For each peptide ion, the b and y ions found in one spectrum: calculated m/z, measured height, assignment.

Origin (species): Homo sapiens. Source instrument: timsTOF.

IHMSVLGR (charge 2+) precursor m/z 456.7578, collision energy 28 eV
251.150 36 b2
382.191 19 b3
469.223 13 b4
662.365 100 y6
681.375 12 b6
738.397 13 b7
799.424 35 y7

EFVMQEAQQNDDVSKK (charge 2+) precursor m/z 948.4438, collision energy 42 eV
277.118 52 b2
376.187 54 b3
461.308 93 y4
764.328 41 b6
805.405 60 y7
933.464 59 y8
963.424 45 b8
1091.483 100 b9
1132.559 39 y10
1389.661 28 y12

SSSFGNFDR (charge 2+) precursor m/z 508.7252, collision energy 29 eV
437.214 46 y3
551.257 50 y4
608.279 100 y5
727.305 32 b7
755.347 65 y6
842.332 20 b8
842.379 92 y7
929.411 52 y8